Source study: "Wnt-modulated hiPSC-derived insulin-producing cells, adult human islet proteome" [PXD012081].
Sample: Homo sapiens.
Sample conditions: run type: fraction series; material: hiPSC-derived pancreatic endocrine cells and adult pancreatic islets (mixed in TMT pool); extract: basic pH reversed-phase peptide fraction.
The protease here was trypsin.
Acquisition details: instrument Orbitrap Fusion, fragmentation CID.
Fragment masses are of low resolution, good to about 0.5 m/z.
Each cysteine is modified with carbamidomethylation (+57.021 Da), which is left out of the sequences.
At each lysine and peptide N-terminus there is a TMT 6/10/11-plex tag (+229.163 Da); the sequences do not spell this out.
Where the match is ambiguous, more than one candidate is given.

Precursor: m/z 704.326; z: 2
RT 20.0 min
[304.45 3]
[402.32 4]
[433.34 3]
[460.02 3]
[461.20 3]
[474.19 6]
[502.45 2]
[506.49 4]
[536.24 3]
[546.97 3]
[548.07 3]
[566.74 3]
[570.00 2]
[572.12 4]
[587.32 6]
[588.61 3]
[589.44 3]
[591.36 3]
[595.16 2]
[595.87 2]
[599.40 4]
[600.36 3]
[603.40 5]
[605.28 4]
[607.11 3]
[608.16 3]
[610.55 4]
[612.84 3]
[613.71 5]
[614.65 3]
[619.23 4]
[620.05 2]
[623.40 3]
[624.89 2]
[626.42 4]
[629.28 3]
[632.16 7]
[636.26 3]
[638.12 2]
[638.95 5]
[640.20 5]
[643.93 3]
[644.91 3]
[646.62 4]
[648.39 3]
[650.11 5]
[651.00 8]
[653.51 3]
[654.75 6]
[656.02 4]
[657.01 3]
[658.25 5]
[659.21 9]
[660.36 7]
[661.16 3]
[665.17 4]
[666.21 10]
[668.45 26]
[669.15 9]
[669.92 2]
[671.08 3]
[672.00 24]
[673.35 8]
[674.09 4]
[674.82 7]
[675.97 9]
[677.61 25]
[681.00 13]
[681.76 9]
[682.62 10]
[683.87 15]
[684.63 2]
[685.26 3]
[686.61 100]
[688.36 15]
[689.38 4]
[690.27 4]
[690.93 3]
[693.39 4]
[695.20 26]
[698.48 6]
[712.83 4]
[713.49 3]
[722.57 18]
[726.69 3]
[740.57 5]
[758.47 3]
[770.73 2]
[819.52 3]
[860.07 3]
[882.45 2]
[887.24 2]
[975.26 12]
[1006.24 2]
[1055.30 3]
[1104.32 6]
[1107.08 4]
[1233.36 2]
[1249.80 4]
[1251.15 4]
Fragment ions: 659.21 is y5-H2O; 695.20 is prec-H2O^2; 975.26 is b7; 1006.24 is y8; 1233.36 is b9
Shortlist:
#1 GDESLEDEER	0.90
Modified residues: only the fixed ones
Formula: C53[13C]4H91N14[15N]O26
Theoretical neutral mass: 1406.6364 Da
Intensity explained: 8%
Cleavages seen: 3 of 9
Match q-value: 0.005
Source protein: Histone-lysine N-methyltransferase SETMAR (SETMAR, Q53H47)
Species: Homo sapiens